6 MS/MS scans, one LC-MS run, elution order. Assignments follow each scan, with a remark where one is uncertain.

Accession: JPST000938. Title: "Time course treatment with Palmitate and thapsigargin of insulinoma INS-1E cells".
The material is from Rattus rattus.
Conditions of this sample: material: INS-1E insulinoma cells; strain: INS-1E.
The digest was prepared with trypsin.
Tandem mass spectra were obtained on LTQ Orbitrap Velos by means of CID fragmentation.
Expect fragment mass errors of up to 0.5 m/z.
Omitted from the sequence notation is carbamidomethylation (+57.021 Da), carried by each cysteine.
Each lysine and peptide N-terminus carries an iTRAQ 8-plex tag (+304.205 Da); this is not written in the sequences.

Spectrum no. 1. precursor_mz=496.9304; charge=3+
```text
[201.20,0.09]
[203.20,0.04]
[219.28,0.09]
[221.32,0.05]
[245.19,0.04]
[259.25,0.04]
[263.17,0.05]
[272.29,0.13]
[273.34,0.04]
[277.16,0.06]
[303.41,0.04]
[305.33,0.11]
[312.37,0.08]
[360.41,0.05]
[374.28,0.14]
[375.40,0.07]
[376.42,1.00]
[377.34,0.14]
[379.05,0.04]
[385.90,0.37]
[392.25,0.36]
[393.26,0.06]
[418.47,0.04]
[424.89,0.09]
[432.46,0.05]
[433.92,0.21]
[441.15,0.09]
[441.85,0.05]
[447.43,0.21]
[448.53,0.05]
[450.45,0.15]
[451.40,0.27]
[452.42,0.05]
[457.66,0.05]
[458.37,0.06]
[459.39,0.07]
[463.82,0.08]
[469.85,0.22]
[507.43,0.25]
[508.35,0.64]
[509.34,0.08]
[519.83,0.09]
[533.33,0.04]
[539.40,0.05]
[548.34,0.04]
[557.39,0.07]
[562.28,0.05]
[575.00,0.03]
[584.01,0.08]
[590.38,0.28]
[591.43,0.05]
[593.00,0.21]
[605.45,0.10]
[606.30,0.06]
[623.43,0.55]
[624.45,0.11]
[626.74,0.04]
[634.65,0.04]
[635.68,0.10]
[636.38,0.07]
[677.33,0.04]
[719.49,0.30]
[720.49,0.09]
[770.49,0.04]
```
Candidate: AVDEM(ox)N(deam)GK (almost certain, 99%)
Modifications: oxidation on M5 and deamidation on N6 | Precursor error: -3.9 ppm | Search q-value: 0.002 | Order taken from the database: V2-D3
Labelled peaks:
312.37  y3(2+)
376.42  b1
377.34  b1 iso1
385.90  y4(2+)
424.89  b5-H2O(2+)
433.92  b5(2+)
447.43  a2
450.45  y5(2+)
451.40  y1
452.42  y1 iso1
508.35  y2
509.34  y2 iso1
519.83  b7(2+)
557.39  y7(2+)
590.38  b3
591.43  b3 iso1
605.45  y3-H2O
623.43  y3
624.45  y3 iso1
719.49  b4
720.49  b4 iso1
770.49  y4

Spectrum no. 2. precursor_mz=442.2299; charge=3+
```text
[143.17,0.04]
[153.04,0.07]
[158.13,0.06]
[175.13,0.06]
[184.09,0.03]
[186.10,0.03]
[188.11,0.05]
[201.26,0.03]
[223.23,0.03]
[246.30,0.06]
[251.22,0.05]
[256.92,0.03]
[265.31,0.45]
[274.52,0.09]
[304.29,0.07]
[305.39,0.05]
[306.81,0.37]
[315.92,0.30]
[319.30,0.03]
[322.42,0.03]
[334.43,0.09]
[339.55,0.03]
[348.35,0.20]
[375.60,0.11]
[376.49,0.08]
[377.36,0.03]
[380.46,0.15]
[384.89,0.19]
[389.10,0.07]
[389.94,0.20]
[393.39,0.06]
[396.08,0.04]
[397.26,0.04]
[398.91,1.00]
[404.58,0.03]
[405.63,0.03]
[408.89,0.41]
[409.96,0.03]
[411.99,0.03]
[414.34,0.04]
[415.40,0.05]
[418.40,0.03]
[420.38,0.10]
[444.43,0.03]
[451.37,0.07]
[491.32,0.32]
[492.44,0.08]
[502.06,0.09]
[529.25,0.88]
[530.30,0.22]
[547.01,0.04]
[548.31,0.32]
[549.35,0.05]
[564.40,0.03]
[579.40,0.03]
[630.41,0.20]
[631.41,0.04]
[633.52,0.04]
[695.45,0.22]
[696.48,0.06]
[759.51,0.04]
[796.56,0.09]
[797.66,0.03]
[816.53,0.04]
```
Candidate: N(deam)AGFTPQER (almost certain, 99%)
Modifications: deamidation on N1 | Precursor error: -3.6 ppm | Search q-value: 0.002 | Order taken from the database: P6-Q7
Labelled peaks:
175.13  y1
265.31  y4(2+)
304.29  y2
315.92  y5(2+)
348.35  b4(2+)
380.46  y6-H2O(2+)
398.91  b5(2+)
408.89  y7-H2O(2+)
420.38  b1
491.32  b2
492.44  b2 iso1
529.25  y4
530.30  y4 iso1
548.31  b3
549.35  b3 iso1
630.41  y5
631.41  y5 iso1
695.45  b4
696.48  b4 iso1
796.56  b5
797.66  b5 iso1

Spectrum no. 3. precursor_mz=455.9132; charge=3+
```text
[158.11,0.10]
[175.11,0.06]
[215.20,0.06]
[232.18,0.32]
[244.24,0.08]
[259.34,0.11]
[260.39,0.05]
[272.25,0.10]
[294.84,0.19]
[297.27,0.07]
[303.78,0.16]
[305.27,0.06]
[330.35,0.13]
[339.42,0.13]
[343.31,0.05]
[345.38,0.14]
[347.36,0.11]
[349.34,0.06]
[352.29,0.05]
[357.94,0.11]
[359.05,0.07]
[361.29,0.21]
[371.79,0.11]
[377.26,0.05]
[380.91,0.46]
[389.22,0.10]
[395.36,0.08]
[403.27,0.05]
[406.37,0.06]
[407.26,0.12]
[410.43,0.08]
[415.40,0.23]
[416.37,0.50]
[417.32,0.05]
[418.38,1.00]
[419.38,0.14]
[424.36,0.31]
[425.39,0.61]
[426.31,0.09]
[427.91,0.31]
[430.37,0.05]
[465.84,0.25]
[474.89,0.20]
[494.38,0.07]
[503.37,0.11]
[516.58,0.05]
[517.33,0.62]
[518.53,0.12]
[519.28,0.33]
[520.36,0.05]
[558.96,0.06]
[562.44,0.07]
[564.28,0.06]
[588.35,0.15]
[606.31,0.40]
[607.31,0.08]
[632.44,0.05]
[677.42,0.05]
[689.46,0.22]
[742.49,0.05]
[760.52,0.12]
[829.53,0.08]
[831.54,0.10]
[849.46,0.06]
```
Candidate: LVN(deam)GASASEGR (almost certain, 98%)
Modifications: deamidation on N3 | Precursor error: -1.8 ppm | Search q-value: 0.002 | Order taken from the database: A7-S8
Labelled peaks:
158.11  y1-NH3
175.11  y1
215.20  y2-NH3
232.18  y2
259.34  b2(2+)
294.84  y6-H2O(2+)
303.78  y6(2+)
330.35  y7-H2O(2+)
339.42  y7(2+)
343.31  y3-H2O
345.38  b4(2+)
361.29  y3
371.79  b5-H2O(2+)
380.91  b5(2+)
415.40  b6-H2O(2+)
418.38  b1
419.38  b1 iso1
424.36  b6(2+)
425.39  y9(2+)
465.84  y10-H2O(2+)
474.89  y10(2+)
494.38  b8-H2O(2+)
503.37  b8(2+)
517.33  b2
518.53  b2 iso1
519.28  y5
520.36  y5 iso1
558.96  b9-H2O(2+)
606.31  y6
607.31  y6 iso1
632.44  b3
677.42  y7
689.46  b4
742.49  b5-H2O
760.52  b5
829.53  b6-H2O
849.46  y9

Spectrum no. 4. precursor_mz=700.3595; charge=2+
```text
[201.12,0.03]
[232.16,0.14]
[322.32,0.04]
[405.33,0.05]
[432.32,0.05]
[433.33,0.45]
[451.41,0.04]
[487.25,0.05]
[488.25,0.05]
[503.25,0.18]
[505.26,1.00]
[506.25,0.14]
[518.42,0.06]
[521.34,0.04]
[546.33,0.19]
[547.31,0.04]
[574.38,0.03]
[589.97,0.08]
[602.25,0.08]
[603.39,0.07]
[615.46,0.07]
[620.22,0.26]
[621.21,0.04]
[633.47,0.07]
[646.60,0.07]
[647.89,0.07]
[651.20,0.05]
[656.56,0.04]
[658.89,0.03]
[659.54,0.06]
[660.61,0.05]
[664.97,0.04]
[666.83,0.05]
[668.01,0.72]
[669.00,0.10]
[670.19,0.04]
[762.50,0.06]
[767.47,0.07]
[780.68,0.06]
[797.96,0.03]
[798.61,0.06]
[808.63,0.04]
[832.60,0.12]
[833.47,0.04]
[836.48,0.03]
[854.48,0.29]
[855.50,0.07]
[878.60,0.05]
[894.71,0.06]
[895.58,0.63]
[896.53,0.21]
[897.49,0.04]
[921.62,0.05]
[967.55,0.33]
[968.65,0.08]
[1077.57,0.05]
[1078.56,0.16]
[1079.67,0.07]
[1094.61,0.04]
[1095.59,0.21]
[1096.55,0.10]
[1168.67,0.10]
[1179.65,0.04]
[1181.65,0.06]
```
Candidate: QISFN(deam)GSEGR (almost certain, 99%)
Modifications: deamidation on N5 | Precursor error: -0.1 ppm | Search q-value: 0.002 | Order taken from the database: G6-E8, G9-R10
Labelled peaks:
232.16  y2
405.33  a1
433.33  b1
487.25  y5-H2O
488.25  y5-NH3
505.26  y5
506.25  y5 iso1
518.42  a2
546.33  b2
547.31  b2 iso1
602.25  y6-H2O
615.46  b3-H2O
620.22  y6
621.21  y6 iso1
633.47  b3
762.50  b4-H2O
767.47  y7
836.48  y8-H2O
854.48  y8
855.50  y8 iso1
878.60  b5-NH3
895.58  b5
896.53  b5 iso1
967.55  y9
968.65  y9 iso1
1168.67  b8

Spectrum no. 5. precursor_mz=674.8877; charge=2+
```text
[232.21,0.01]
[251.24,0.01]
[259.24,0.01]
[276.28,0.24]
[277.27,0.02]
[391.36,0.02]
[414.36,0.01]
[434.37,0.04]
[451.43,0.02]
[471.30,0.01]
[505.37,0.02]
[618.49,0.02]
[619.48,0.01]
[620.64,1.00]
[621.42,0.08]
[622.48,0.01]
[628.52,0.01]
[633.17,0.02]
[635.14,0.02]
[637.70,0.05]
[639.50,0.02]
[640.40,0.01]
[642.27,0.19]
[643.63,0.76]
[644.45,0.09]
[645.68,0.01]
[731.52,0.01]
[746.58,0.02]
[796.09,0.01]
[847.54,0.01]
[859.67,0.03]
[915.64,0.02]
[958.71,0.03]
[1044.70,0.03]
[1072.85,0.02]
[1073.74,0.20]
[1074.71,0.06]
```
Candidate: EAIQLVN(deam)TR (almost certain, 99%)
Modifications: deamidation on N7 | Precursor error: -4.2 ppm | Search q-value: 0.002 | Order taken from the database: T8-R9
Labelled peaks:
276.28  y2
434.37  b1
505.37  b2
618.49  b3
619.48  b3 iso1
746.58  b4
859.67  b5
958.71  b6
1073.74  b7
1074.71  b7 iso1

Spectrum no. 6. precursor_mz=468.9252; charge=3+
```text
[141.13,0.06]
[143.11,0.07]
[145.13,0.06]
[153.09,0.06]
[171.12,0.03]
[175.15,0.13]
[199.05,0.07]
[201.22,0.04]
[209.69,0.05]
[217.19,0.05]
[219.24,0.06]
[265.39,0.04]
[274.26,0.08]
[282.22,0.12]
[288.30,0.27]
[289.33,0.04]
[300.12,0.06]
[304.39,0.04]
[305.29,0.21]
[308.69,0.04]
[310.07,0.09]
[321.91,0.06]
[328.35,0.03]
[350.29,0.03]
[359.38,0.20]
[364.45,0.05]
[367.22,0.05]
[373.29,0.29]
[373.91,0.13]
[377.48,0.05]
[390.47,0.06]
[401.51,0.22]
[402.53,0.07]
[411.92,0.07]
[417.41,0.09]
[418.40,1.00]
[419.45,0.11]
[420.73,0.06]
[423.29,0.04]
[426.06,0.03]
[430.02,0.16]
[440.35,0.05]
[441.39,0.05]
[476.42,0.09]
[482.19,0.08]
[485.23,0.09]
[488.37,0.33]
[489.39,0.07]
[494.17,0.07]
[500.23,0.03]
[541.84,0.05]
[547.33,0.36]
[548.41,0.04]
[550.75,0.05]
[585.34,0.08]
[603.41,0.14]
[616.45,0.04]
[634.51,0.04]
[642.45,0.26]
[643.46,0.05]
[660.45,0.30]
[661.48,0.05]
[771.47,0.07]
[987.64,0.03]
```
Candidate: LES(-h2o)EGDSLLR (about even, 55%) / LESE(-h2o)GDSLLR (less likely, 35%) / another sequence or form (less likely, 10%)
Localization is not certain.
Labelled peaks (top candidate):
175.15  y1
201.22  y3(2+)
288.30  y2
373.29  b4(2+)
401.51  y3 or b5(2+)
418.40  b1
419.45  b1 iso1
430.02  y8(2+)
485.23  y9-H2O(2+)
488.37  y4
489.39  y4 iso1
547.33  b2
548.41  b2 iso1
603.41  y5
616.45  b3
642.45  y6-H2O
643.46  y6-H2O iso1
660.45  y6
661.48  y6 iso1
771.47  y7-H2O
987.64  y9